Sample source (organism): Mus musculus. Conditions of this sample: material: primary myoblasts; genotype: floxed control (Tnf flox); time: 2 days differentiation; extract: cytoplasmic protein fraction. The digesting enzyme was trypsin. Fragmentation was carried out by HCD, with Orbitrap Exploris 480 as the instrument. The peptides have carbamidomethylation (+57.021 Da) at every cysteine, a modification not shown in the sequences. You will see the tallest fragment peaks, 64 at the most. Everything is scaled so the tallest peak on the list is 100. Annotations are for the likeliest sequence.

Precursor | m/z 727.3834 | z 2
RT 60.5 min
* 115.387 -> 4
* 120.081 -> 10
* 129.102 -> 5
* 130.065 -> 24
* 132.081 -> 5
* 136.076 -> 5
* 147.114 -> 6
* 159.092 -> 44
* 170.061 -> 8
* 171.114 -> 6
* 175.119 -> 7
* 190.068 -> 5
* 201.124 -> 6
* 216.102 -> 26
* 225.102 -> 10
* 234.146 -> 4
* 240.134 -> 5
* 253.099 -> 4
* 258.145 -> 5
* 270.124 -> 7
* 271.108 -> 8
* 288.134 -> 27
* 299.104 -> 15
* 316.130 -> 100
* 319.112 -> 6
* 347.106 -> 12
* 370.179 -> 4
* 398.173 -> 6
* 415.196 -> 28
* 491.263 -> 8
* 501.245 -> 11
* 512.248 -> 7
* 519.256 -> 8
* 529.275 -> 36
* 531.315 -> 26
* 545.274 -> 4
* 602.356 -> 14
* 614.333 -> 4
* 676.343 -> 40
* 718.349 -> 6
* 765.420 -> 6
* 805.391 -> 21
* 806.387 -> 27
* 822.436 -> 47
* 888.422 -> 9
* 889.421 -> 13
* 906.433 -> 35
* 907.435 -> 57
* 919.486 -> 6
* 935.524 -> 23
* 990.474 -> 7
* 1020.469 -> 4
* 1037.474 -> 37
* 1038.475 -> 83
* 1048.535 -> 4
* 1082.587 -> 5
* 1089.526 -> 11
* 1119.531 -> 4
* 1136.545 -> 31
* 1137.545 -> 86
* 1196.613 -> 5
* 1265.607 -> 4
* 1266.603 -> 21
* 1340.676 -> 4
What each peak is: 147.11: y1 | 234.15: y2 | 531.32: y5 | 602.36: y6 | 765.42: y7 | 822.44: y8 | 935.52: y9 | 1082.59: y10 | 1196.61: y12 | 1340.68: y14 | 171.11: b2 | 258.15: b3 | 519.26: b6 | 129.10: y1-H2O | 240.13: b3-H2O | 501.25: b6-H2O | 614.33: b7-H2O | 1089.53: b12-H2O | 491.26: a6 | 120.08: immonium F | 136.08: immonium Y
Call: LGSGGFIGYAPSLSK (strong, 90%)
Modifications: none; Calculated monoisotopic mass: 1452.7613 Da; Mass error: -6.2 ppm; Explained intensity: 19%; Backbone bonds with an ion: 11 of 14; Peptide ends: one end was not made by the enzyme